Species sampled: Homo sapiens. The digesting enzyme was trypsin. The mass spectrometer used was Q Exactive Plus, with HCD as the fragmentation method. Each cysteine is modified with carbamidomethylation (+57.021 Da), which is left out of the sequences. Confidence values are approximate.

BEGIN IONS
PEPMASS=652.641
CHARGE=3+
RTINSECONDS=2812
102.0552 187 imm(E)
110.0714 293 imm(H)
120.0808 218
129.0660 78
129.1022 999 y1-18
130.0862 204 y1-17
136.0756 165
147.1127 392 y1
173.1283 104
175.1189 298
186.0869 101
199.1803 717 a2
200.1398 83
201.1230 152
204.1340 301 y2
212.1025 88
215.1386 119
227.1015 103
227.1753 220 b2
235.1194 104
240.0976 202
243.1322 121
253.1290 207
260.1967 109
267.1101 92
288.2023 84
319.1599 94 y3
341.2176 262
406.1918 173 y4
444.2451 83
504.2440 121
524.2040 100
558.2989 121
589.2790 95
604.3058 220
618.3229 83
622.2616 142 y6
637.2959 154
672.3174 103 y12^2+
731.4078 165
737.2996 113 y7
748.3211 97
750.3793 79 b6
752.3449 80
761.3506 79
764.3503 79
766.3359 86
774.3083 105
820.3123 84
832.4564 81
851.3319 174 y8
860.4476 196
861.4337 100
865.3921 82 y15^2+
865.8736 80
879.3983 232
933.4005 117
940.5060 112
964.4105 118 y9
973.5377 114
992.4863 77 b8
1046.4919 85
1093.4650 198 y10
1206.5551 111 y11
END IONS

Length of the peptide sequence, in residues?
Length: 17 residues.

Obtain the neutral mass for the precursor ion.
M = (m/z − 1.00728) × 3 = 1954.901 Da.

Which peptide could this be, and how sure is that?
{"LLEQEHIEINDTDSDGK": "90%"}

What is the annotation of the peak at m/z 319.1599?
The peak at m/z 319.1599 is the ion y3, which here means the last 3 residues (DGK), charge 1+.

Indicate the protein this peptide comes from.
2-5A-dependent ribonuclease (RNASEL, Q05823), residues 258 to 274.